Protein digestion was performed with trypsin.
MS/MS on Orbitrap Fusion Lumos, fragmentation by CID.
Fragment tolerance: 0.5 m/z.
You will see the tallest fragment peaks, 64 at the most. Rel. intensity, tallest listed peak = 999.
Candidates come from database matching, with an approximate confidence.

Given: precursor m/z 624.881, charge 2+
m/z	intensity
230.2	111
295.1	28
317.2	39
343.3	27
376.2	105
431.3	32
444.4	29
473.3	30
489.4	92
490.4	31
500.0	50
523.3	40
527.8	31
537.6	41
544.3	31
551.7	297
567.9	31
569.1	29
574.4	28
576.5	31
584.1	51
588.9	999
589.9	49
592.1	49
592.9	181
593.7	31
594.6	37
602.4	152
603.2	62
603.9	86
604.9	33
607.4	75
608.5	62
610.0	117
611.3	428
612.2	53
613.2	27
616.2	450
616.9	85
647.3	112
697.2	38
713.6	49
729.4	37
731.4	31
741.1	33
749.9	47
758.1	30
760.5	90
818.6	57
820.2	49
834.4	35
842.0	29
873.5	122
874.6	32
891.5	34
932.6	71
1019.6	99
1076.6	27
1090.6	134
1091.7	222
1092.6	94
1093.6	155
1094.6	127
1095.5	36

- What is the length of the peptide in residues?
  It has 7 residues.

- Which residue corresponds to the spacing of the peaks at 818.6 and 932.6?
  Taking the difference yields 114.0, in agreement with asparagine (N), residue mass 114.0.

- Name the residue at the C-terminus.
  That is lysine (K).

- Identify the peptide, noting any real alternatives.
  [+229.1629]-SNSEILK[+229.1629]
Conf.: good

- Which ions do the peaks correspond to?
  317.2 b1; 376.2 y1; 431.3 b2; 489.4 y2; 602.4 y3; 616.2 precursor-H2O++; 647.3 b4; 713.6 y4-H2O; 731.4 y4; 760.5 b5; 818.6 y5; 873.5 b6; 874.6 b6 iso1; 932.6 y6

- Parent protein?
  NFX1-type zinc finger-containing protein 1 (Znfx1, Q8R151), residues 677 to 683.